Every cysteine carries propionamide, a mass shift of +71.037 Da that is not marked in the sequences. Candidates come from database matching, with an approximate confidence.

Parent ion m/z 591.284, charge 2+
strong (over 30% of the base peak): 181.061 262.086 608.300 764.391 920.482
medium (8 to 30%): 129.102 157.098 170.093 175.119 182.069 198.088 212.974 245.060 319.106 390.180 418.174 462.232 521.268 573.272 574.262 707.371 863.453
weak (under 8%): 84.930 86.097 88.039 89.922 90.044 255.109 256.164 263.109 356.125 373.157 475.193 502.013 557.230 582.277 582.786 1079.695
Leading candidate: NM[+15.9949]GVGVSSTASR (confident, 99%)
Mods: oxidation on M2
Molecular formula: C45H80N16O19S
Calculated mass: 1180.5506 Da
Share of listed intensity explained: 74%
Bonds covered: 7 of 11
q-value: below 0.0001
Protein's organism: Bos taurus
Annotation:
175.119	y1
521.268	y5
608.300	y6
707.371	y7
764.391	y8
863.453	y9
920.482	y10
262.086	b2
319.106	b3
418.174	b4
475.193	b5
574.262	b6
198.088	b2-CH4SO
245.060	b2-NH3
255.109	b3-CH4SO
557.230	b6-NH3
390.180	a4
582.277	parent-H2O^2
129.102	internal GV-CO
157.098	internal GV
256.164	internal VGV

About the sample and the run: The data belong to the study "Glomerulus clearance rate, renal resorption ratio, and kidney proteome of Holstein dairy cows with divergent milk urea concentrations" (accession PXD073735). The sample originates from Bos taurus. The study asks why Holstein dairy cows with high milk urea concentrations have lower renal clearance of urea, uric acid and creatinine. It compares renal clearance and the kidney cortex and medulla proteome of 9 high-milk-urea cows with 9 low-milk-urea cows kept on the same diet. Experimental condition: strain: German Holstein; material: kidney cortex and medulla; medium: total mixed ration, 15% crude protein. Enzyme used for proteolysis: trypsin. Mass spectrometer used: Q Exactive HF.